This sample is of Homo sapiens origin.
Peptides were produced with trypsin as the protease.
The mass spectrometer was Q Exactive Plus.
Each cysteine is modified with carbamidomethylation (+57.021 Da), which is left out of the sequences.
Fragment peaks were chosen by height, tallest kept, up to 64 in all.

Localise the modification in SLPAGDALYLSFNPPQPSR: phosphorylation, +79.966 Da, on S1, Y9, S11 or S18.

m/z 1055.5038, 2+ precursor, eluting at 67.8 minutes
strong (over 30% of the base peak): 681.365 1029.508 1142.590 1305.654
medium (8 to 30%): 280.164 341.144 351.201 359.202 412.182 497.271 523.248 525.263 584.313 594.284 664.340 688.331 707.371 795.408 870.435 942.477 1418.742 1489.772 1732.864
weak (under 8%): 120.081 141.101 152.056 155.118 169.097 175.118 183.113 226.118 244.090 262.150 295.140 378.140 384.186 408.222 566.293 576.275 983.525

It sits on S1: S[Phospho]LPAGDALYLSFNPPQPSR. There is a fit between y11 at 1305.654, y12 at 1418.742 and y13 at 1489.772 and S1, and none between y11 at 1305.654, y12 at 1418.742 and y13 at 1489.772 and Y9. Judged by y9 at 1029.508, y10 at 1142.590 and y11 at 1305.654, the fit is to S1 and not to S11. The ion evidence from y6 at 681.365, y9 at 1029.508 and y11 at 1305.654 matches a modified S1 and not a modification on S18.

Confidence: secure, 99%
Annotation:
* 120.081 = immonium F
* 141.101 = int(PA-CO)
* 169.097 = int(PA)
* 175.118 = y1
* 183.113 = b2-H3PO4
* 226.118 = int(PQ)
* 244.090 = int(AGD)
* 262.150 = y2
* 280.164 = b3-H3PO4
* 341.144 = int(PAGD)
* 351.201 = b4-H3PO4
* 359.202 = y3
* 378.140 = b3
* 408.222 = b5-H3PO4
* 412.182 = int(PAGDA)
* 523.248 = b6-H3PO4
* 525.263 = int(PAGDAL)
* 584.313 = y5
* 594.284 = b7-H3PO4
* 664.340 = y6-NH3
* 681.365 = y6
* 707.371 = b8-H3PO4
* 795.408 = y7
* 870.435 = b9-H3PO4
* 942.477 = y8
* 983.525 = b10-H3PO4
* 1029.508 = y9
* 1142.590 = y10
* 1305.654 = y11
* 1418.742 = y12
* 1489.772 = y13
* 1732.864 = y16